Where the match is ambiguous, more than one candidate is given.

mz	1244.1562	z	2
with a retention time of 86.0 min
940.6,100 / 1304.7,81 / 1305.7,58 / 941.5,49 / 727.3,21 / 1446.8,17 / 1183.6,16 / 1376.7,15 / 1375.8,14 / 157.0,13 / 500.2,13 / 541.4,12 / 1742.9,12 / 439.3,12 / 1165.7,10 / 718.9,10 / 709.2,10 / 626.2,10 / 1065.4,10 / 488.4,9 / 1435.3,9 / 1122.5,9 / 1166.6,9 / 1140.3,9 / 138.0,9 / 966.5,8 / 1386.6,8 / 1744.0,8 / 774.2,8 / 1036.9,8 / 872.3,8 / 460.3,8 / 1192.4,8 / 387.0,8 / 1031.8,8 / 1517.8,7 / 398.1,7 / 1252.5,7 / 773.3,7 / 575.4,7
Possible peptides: {"SVATGPMTPQAAAPPAVPPVFPEVR": "90%"}
Mods: none; Molecular formula: C113H179N29O32S; Mass error: -0.5 ppm; Bonds covered: 9 of 24; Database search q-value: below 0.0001; Taxon: Mus musculus; Measured neutral mass: 2486.298 Da; Residues the ladder does not order: S1-T4, P6-T8, P9-Q10, P14-V17, P18-F21, P22-R25
Explained peaks: 500.2 = y4 | 940.6 = y8 | 1304.7 = y12 | 1375.8 = y13 | 1446.8 = y14 | 1517.8 = y15 | 1742.9 = y17 | 872.3 = y17(2+) | 1036.9 = y20(2+) | 1065.4 = y21(2+) | 1183.6 = b13 | 398.1 = b5-H2O | 626.2 = b7-H2O | 727.3 = b8-H2O | 1252.5 = a14 | 941.5 = y8 13C | 1305.7 = y12 13C | 1376.7 = y13 13C | 1744.0 = y17 13C

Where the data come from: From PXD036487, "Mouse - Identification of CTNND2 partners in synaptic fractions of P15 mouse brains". Taxon: Mus musculus. Recorded for this sample: strain: Swiss; material: brain synaptic membrane fraction; time: postnatal day 15. Protein digestion was performed with trypsin. Fragment spectra were generated by HCD and measured on Orbitrap Fusion. Fragments were measured at unit resolution, so match them within 0.5 m/z.